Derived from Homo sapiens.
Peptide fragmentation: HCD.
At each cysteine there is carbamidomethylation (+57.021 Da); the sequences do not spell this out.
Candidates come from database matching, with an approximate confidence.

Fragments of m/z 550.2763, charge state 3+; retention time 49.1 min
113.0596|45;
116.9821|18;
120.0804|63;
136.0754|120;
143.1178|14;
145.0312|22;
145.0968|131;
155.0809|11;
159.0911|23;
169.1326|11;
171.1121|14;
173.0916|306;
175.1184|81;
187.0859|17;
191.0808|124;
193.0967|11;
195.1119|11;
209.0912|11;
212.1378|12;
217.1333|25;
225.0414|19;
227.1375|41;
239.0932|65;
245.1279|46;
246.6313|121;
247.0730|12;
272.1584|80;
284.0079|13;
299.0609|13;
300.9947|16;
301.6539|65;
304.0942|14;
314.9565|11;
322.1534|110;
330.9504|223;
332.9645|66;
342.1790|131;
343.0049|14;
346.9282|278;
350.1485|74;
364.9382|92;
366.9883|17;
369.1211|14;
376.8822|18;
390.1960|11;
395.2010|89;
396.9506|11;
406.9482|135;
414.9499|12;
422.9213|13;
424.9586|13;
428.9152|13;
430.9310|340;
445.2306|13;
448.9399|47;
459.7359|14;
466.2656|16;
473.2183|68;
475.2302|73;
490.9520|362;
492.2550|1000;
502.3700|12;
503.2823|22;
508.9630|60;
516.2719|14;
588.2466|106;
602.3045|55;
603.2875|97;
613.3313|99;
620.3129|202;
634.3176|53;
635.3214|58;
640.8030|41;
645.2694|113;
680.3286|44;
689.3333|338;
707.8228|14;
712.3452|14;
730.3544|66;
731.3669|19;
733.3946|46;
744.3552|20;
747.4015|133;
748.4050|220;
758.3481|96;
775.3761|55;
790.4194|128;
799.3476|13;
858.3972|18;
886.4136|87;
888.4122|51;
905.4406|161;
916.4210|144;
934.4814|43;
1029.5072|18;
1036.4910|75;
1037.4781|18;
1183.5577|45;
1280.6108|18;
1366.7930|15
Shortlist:
* TAVPPFMDGLQPGYR (0.99)
Molecular formula: C75H113N19O21S; Monoisotopic mass: 1647.8079 Da; Explained intensity: 55%; Protein: Protein shisa-2 homolog (SHISA2, Q6UWI4); Residues: 260-274
Peak assignments: 492.26 y4+, 689.33 y12++, 173.09 b2+, 620.31 y5+, 905.44 y8+, 916.42 b9+, 342.18 int(PPF), 145.10 a2+, 790.42 y7+, 246.63 y4++, 136.08 imm(Y), 645.27 int(PPFMDG), 588.25 int(PPFMD), 613.33 b6+, 603.29 y5-NH3+, 395.20 y3+, 175.12 y1+, 272.16 b3+, 1036.49 y9+, 475.23 y4-NH3+, 473.22 int(PPFM), 730.35 y13-NH3++, 120.08 imm(F), 888.41 y8-NH3+, 245.13 int(PF), 733.39 y6+, 1183.56 y10+, 680.33 y12-H2O++, 640.80 y11++, 217.13 int(PF-CO), 1280.61 y11+, 1029.51 b10+, 466.27 b5+, 304.09 int(MDG), 171.11 int(AV), 143.12 int(AV-CO), 247.07 int(MD), 195.11 int(PP), 155.08 b2-H2O+